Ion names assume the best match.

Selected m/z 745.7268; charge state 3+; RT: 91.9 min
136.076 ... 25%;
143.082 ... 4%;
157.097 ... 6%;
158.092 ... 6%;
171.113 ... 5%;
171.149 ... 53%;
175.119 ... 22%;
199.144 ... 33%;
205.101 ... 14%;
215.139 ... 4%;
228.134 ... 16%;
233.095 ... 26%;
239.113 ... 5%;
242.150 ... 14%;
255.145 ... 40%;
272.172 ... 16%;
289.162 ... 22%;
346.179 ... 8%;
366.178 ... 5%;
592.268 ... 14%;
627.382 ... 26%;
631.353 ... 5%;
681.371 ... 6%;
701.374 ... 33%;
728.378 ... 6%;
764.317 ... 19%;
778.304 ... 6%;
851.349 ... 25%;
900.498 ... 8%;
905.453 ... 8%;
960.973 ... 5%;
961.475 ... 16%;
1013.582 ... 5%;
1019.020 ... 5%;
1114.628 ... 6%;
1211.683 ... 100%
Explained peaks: 158.092 [y1-NH3] | 171.149 [a2] | 175.119 [y1] | 199.144 [b2] | 215.139 [internal TL] | 228.134 [internal VQ] | 239.113 [internal TH] | 627.382 [y5] | 900.498 [y7] | 905.453 [y15^2] | 960.973 [y16-NH3^2] | 1013.582 [y8] | 1019.020 [y17^2] | 1114.628 [y9] | 1211.683 [y10]
Sequences that fit:
* VVVQMNDTHPTLC[Carbamidomethyl]IPELIR [good, 90%]
Formula: C97H163N27O29S2
Explained intensity: 49%
Protein: Alpha-1,4 glucan phosphorylase (KK1_020666, A0A151UAS4)
Protein positions: 387-405
Measured neutral mass: 2234.159 Da

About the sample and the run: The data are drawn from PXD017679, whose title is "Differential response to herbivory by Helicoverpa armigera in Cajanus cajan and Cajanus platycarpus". Sample from Cajanus cajan. Conditions of this sample: material: leaf. Protease used: trypsin. Instrument = Q Exactive HF.